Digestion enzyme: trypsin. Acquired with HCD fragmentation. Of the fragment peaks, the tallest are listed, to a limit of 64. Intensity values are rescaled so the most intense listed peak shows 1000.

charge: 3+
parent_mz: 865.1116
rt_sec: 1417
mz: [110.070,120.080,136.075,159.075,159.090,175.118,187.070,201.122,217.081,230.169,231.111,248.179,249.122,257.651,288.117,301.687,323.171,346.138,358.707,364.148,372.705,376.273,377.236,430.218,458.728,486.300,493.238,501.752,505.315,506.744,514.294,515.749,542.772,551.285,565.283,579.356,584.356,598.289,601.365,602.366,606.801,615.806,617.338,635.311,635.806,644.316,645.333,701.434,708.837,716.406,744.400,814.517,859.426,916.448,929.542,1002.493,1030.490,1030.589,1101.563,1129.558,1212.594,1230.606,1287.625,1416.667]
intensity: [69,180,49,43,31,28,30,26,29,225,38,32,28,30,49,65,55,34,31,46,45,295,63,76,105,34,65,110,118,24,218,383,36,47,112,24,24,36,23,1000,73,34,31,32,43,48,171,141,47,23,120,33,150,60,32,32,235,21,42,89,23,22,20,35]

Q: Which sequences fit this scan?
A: (+229.16)-FHMVDGNVTGEFTDLVPEK(+229.16)
Probability correct: 0.99

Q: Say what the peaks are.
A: 376.273 [y(1)], 505.315 [y(2)], 602.366 [y(3)], 301.687 [y(3)^2], 701.434 [y(4)], 814.517 [y(5)], 929.542 [y(6)], 1030.589 [y(7)], 377.236 [b(1)], 514.294 [b(2)], 257.651 [b(2)^2], 645.333 [b(3)], 323.171 [b(3)^2], 744.400 [b(4)], 372.705 [b(4)^2], 859.426 [b(5)], 430.218 [b(5)^2], 916.448 [b(6)], 458.728 [b(6)^2], 1030.490 [b(7)], 515.749 [b(7)^2], 1129.558 [b(8)], 565.283 [b(8)^2], 1230.606 [b(9)], 615.806 [b(9)^2], 1287.625 [b(10)], 644.316 [b(10)^2], 1416.667 [b(11)], 708.837 [b(11)^2], 584.356 [y(3)-18], 506.744 [b(7)-18^2], 1212.594 [b(9)-18], 606.801 [b(9)-18^2], 635.311 [b(10)-18^2], 635.806 [b(10)-17^2], 486.300 [a(2)], 617.338 [a(3)], 716.406 [a(4)], 1002.493 [a(7)], 1101.563 [a(8)], 159.075 [int TG], 187.070 [int GE], 201.122 [int VT], 217.081 [int TD], 231.111 [int FT-18], 249.122 [int FT], 288.117 [int TGE], 346.138 [int MVD], 364.148 [int FTD], 110.070 [H immonium], 120.080 [F immonium], 230.169 [whole tag]

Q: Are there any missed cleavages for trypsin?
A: Missed sites: 0.